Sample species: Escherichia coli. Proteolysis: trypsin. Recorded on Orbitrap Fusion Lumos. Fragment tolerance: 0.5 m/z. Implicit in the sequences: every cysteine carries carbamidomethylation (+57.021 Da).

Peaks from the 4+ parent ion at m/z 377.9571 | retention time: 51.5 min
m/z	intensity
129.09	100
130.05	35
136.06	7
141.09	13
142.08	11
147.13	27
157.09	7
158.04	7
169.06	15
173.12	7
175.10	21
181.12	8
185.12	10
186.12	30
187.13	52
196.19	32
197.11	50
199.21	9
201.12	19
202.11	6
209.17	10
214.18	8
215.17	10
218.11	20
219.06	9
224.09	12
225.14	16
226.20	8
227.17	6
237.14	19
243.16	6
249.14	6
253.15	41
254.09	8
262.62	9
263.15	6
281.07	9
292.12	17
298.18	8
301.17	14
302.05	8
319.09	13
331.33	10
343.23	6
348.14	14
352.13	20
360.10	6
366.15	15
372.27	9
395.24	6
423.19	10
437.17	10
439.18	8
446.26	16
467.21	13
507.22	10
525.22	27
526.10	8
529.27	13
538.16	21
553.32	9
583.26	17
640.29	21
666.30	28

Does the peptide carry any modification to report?
Modifications to report: none.

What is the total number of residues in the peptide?
Its length is 14 residues.

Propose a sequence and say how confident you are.
#1 QLGKDVADVHDIAK (high, 99%)

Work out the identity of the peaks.
mz,ion
147.13,y1
218.11,y2
331.33,y3
446.26,y4
583.26,y5
129.09,y1-H2O
201.12,y2-NH3
225.14,b2-NH3
525.22,b5-NH3
214.18,a2 or b4²⁺
224.09,b2-H2O or y4²⁺
526.10,b5-NH3 isotope

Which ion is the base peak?
m/z 129.09: y1-H2O, the last residue (K), charge 1+ after loss of water.

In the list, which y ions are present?
y1, y2, y3, y4 and y5.

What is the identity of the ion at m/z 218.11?
At m/z 218.11: y2, corresponding to the last 2 residues (AK), charge 1+.